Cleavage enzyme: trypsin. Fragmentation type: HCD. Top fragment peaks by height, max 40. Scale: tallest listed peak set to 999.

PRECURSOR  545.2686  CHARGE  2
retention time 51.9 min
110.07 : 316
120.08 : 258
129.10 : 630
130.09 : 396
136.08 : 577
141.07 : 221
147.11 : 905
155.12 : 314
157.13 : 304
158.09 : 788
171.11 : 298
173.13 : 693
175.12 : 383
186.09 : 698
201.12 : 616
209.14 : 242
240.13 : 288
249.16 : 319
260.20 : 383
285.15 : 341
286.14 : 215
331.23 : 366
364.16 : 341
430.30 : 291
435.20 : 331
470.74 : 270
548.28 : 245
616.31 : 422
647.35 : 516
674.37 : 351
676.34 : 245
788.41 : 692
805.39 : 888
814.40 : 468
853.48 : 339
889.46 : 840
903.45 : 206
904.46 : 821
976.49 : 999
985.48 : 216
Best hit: NAVEQLAGC(cam)K (prob. 0.99)
Modified residues: carbamidomethylation on C9
Molecular formula: C44H76N14O16S
Calculated monoisotopic mass: 1088.5284 Da
Mass error: -5.3 ppm
Backbone bonds with an ion: 7 of 9
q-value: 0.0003
Observed mass: 1088.523 Da
Residues the ladder does not order: N1-A2, G8-C9
Explained peaks:
110.07 : 316 "?"
120.08 : 258 "?"
129.10 : 630 "y1-H2O"
130.09 : 396 "y1-NH3"
136.08 : 577 "?"
141.07 : 221 "?"
147.11 : 905 "y1"
155.12 : 314 "?"
157.13 : 304 "?"
158.09 : 788 "a2"
171.11 : 298 "?"
173.13 : 693 "?"
175.12 : 383 "?"
186.09 : 698 "b2"
201.12 : 616 "?"
209.14 : 242 "?"
240.13 : 288 "?"
249.16 : 319 "?"
260.20 : 383 "?"
285.15 : 341 "b3"
286.14 : 215 "?"
331.23 : 366 "?"
364.16 : 341 "y3"
430.30 : 291 "?"
435.20 : 331 "y4"
470.74 : 270 "?"
548.28 : 245 "y5"
616.31 : 422 "?"
647.35 : 516 "?"
674.37 : 351 "?"
676.34 : 245 "y6"
788.41 : 692 "?"
805.39 : 888 "y7"
814.40 : 468 "?"
853.48 : 339 "?"
889.46 : 840 "?"
903.45 : 206 "?"
904.46 : 821 "y8"
976.49 : 999 "?"
985.48 : 216 "?"